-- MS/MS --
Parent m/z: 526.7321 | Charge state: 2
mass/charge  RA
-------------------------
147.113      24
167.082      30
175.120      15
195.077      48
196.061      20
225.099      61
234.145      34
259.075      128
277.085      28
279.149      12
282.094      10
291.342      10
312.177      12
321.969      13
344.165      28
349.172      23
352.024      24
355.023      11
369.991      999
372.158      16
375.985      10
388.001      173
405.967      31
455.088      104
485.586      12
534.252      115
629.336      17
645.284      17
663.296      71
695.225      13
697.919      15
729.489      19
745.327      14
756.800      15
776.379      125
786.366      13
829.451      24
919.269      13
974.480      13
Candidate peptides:
#1 EM(ox)LEGQDSK, probability 99%
Elemental formula: C41H69N11O19S
Mass error: +0.4 ppm
Matched intensity: 25%
Bond coverage: 6 of 8
Protein: WD repeat-containing protein 37 (Wdr37, Q8CBE3)
Location: 41-49
Measured neutral mass: 1051.450 Da
Order taken from the database: E1-M2, G5-Q6
Marked peaks: {"147.113": "y1", "234.145": "y2", "349.172": "y3", "534.252": "y5", "663.296": "y6", "776.379": "y7", "277.085": "b2", "645.284": "y6-H2O", "259.075": "b2-H2O", "372.158": "b3-H2O"}

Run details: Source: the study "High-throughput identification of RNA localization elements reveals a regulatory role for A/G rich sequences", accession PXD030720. Organism: Mus musculus. The sample: material: RNA pull-down eluate from differentiated neuronal cell lysate; extract: desthiobiotinylated RNA affinity purification. enzyme=trypsin. The mass spectrometer was Q Exactive HF. Fragment peaks have been charge-reduced to 1+ wherever their charge could be determined.